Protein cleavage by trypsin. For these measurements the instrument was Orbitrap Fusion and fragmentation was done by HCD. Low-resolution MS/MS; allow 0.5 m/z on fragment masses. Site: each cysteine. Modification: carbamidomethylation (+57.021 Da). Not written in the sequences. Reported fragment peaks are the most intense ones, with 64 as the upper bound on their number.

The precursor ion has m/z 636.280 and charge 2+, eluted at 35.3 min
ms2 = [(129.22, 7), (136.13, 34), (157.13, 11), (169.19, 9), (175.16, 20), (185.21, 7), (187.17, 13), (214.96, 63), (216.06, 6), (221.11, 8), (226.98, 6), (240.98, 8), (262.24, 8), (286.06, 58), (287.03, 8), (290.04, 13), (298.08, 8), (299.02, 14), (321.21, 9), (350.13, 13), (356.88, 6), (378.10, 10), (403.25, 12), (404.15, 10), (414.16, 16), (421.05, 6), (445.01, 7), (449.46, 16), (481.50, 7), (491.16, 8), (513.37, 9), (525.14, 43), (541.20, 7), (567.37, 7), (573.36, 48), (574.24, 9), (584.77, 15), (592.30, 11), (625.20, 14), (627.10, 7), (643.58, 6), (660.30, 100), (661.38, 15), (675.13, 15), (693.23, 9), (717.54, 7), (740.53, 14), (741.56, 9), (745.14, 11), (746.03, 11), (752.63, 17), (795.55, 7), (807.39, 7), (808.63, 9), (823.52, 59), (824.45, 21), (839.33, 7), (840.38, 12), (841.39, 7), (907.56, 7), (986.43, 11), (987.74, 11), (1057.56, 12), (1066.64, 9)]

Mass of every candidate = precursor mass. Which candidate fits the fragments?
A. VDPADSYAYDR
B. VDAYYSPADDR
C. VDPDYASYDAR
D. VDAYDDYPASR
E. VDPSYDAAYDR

B
How many b and y ions does each candidate match? 6 for A, 10 for B, 4 for C, 8 for D and 5 for E.

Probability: 0.99
Ion assignments:
  660.30 y6
  214.96 b2
  823.52 y7
  286.06 b3
  573.36 y5
  136.13 imm Y
  824.45 y7 isotope
  175.16 y1
  449.46 b4
  661.38 y6 isotope
  290.04 y2
  187.17 a2
  1057.56 y9
  157.13 y1-H2O
  986.43 y8
  574.24 y5 isotope